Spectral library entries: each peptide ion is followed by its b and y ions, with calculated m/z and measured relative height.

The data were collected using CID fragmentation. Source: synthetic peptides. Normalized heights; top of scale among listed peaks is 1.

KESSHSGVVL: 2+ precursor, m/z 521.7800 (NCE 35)
1. 231.17[0.07] y2
2. 258.14[0.01] b2
3. 357.16[0.01] b7^2
4. 393.21[0.06] y8^2
5. 406.70[0.24] b8^2
6. 456.23[1.00] b9^2
7. 474.29[0.02] y5
8. 569.27[0.06] b5
9. 611.35[0.01] y6
10. 656.30[0.02] b6
11. 713.32[0.01] b7
12. 785.42[0.03] y8
13. 812.39[0.17] b8
14. 911.46[0.03] b9
15. 914.46[0.04] y9

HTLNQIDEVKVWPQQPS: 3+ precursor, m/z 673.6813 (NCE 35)
1. 203.10[0.05] y2
2. 331.16[0.01] y3
3. 354.20[0.02] b6^2
4. 556.27[0.29] y5
5. 589.81[0.03] b10^2
6. 639.35[0.13] b11^2
7. 707.38[0.01] b6
8. 732.39[0.63] b12^2
9. 742.35[0.10] y6
10. 780.91[0.03] b13^2
11. 841.42[0.02] y7
12. 844.94[0.10] b14^2
13. 908.97[1.00] b15^2
14. 951.45[0.01] b8
15. 1050.52[0.08] b9

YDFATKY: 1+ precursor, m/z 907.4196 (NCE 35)
1. 279.10[0.04] b2
2. 310.18[0.10] y2
3. 411.22[0.16] y3
4. 426.17[0.14] b3
5. 482.26[0.10] y4
6. 497.20[0.15] b4
7. 598.25[0.50] b5
8. 629.33[0.74] y5
9. 726.35[0.78] b6
10. 744.36[1.00] y6

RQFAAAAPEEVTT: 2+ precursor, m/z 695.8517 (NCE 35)
1. 221.11[0.05] y2
2. 432.24[0.01] b3
3. 503.27[0.03] b4
4. 536.26[0.12] b10^2
5. 574.31[0.04] b5
6. 578.27[0.05] y5
7. 585.80[0.34] b11^2
8. 636.32[1.00] b12^2
9. 645.35[0.20] b6
10. 675.32[0.56] y6
11. 716.38[0.67] b7
12. 746.36[0.18] y7
13. 817.39[0.04] y8
14. 888.43[0.04] y9
15. 942.48[0.03] b9
16. 1071.52[0.07] b10
17. 1106.54[0.01] y11
18. 1170.59[0.24] b11

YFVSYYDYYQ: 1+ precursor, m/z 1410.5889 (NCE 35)
1. 660.30[0.07] b5
2. 751.29[0.13] y5
3. 823.37[0.13] b6
4. 914.36[0.10] y6
5. 938.39[0.29] b7
6. 1001.39[0.14] y7
7. 1100.46[0.13] y8
8. 1101.46[0.69] b8
9. 1247.53[0.05] y9
10. 1264.52[1.00] b9

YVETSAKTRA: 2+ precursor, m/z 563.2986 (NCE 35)
1. 263.14[0.24] b2
2. 317.19[0.04] y6^2
3. 347.20[0.19] y3
4. 367.71[0.11] y7^2
5. 390.20[0.02] b7^2
6. 392.18[0.11] b3
7. 432.23[0.99] y8^2
8. 440.72[0.01] b8^2
9. 475.30[0.34] y4
10. 481.77[0.43] y9^2
11. 493.23[0.16] b4
12. 518.77[0.33] b9^2
13. 546.34[0.40] y5
14. 580.26[0.03] b5
15. 633.37[0.67] y6
16. 651.30[0.03] b6
17. 734.42[0.50] y7
18. 779.39[0.07] b7
19. 863.46[1.00] y8
20. 880.44[0.02] b8

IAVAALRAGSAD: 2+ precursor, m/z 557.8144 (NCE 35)
1. 185.13[0.08] b2
2. 205.08[0.06] y2
3. 284.20[0.11] b3
4. 288.64[0.01] y6^2
5. 292.11[0.09] y3
6. 345.18[0.05] y7^2
7. 349.14[0.05] y4
8. 355.23[0.12] b4
9. 380.70[0.02] y8^2
10. 383.75[0.02] b8^2
11. 412.26[0.05] b9^2
12. 416.22[0.02] y9^2
13. 420.17[0.23] y5
14. 426.27[0.30] b5
15. 455.78[0.13] b10^2
16. 465.75[0.33] y10^2
17. 491.30[0.19] b11^2
18. 501.27[0.14] y11^2
19. 539.36[1.00] b6
20. 576.27[0.26] y6
21. 689.36[0.36] y7
22. 695.46[0.35] b7
23. 760.39[0.31] y8
24. 766.49[0.14] b8
25. 823.51[0.28] b9
26. 831.43[0.31] y9
27. 910.55[0.12] b10
28. 930.50[0.22] y10
29. 981.58[0.01] b11
30. 1001.54[0.03] y11

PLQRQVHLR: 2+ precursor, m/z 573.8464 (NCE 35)
1. 175.12[0.33] y1
2. 288.20[0.13] y2
3. 404.75[0.20] y6^2
4. 425.26[0.27] y3
5. 430.25[0.73] b7^2
6. 468.78[0.13] y7^2
7. 486.79[0.60] b8^2
8. 495.30[0.53] b4
9. 524.33[0.40] y4
10. 525.32[0.27] y8^2
11. 623.36[0.13] b5
12. 652.39[0.40] y5
13. 722.43[0.27] b6
14. 808.49[0.07] y6
15. 859.49[0.40] b7
16. 972.57[1.00] b8

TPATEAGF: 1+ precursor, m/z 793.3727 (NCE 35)
1. 270.14[0.12] b3
2. 294.14[0.14] y3
3. 371.19[0.24] b4
4. 423.19[0.08] y4
5. 500.24[0.61] b5
6. 524.24[0.14] y5
7. 571.27[1.00] b6
8. 595.27[0.02] y6
9. 628.29[0.74] b7
10. 692.33[0.16] y7

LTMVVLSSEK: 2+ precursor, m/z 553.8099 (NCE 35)
1. 215.14[0.21] b2
2. 276.16[0.02] y2
3. 331.69[0.02] y6^2
4. 346.18[0.08] b3
5. 363.19[0.27] y3
6. 445.25[0.25] b4
7. 446.74[0.24] y8^2
8. 450.22[0.55] y4
9. 497.27[0.02] y9^2
10. 544.32[0.89] b5
11. 563.30[0.41] y5
12. 657.40[0.30] b6
13. 662.37[0.77] y6
14. 744.43[0.13] b7
15. 761.44[0.47] y7
16. 831.46[0.02] b8
17. 892.48[1.00] y8
18. 960.51[0.02] b9
19. 993.53[0.09] y9

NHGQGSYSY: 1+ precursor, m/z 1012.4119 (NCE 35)
1. 309.13[0.05] b3
2. 432.18[0.04] y3
3. 437.19[0.22] b4
4. 494.21[0.13] b5
5. 519.21[0.02] y4
6. 576.23[0.05] y5
7. 581.24[0.21] b6
8. 704.29[0.12] y6
9. 744.31[0.78] b7
10. 761.31[1.00] y7
11. 831.34[0.68] b8
12. 898.37[0.54] y8